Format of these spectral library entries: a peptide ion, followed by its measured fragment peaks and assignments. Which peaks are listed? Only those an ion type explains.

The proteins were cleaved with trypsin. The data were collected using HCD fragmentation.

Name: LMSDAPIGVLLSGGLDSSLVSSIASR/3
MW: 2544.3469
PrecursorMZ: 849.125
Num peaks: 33
175.12 17 y1
203.07 13 internal SD
217.14 22 a2
227.18 8 internal LL
228.13 12 internal GGL
229.12 9 internal LD
262.15 10 y2
268.17 15 internal PIG
274.10 29 internal SDA
286.14 13 internal GLD
333.19 24 y3
367.23 16 internal PIGV
373.17 10 internal GLDS
405.15 9 internal MSDA
446.27 16 y4
480.32 19 internal PIGVL
533.31 20 y5
593.41 9 internal PIGVLL
620.34 100 y6
719.41 82 y7
728.37 13 b7
785.38 10 b8
832.49 41 y8
884.46 26 b9
919.53 15 y9
997.54 14 b10
1006.56 42 y10
1121.57 47 y11
1234.68 10 y12
1291.68 11 y13
1348.71 24 y14
1417.70 11 y15-H2O
1435.75 32 y15
Posterior probability: 99%